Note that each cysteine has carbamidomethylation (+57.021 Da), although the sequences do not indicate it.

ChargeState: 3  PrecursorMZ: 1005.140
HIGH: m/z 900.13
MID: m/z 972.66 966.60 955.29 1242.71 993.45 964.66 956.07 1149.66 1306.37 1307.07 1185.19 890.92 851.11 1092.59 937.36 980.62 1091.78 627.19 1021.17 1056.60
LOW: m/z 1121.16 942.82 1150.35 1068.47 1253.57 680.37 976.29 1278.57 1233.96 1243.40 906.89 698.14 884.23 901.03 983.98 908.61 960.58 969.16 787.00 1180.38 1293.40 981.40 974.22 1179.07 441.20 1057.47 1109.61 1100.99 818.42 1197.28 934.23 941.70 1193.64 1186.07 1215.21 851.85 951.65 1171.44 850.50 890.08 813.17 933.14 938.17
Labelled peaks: 680.37 [y6]; 1253.57 [y11]; 787.00 [y13²⁺]; 900.13 [y15²⁺]; 964.66 [y16²⁺]; 1021.17 [y17²⁺]; 1056.60 [y18²⁺]; 1149.66 [y20²⁺]; 1185.19 [y21²⁺]; 1242.71 [y22²⁺]; 1278.57 [y23²⁺]; 1307.07 [y24²⁺]; 851.11 [y15-H3PO4²⁺]; 1193.64 [y22-H3PO4²⁺]; 441.20 [b5-H2O]; 955.29 [b11-H2O]; 1068.47 [b12-H2O]; 627.19 [b7-H2O or y11²⁺]; 972.66 [parent-H3PO4³⁺]
Candidate sequences:
1) EGSQGADADAALEPEYRPVS(ph)PLPEIGHK [75%]
2) EGSQGADADAALEPEY(ph)RPVSPLPEIGHK [25%]
From protein: 5'-3' DNA helicase ZGRF1 (Zgrf1, Q0VGT4)
Position in protein: 443-470

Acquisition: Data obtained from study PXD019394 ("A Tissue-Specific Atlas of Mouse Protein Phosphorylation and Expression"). The material is from Mus musculus. Experimental condition: run type: fraction series; material: testis; extract: phosphopeptides, SCX-IMAC enrichment; fraction: 10. Cleavage enzyme: trypsin. The peptide ions were fragmented by CID; the mass spectrometer was LTQ Orbitrap. MS2 resolution: low (0.5 m/z tolerance).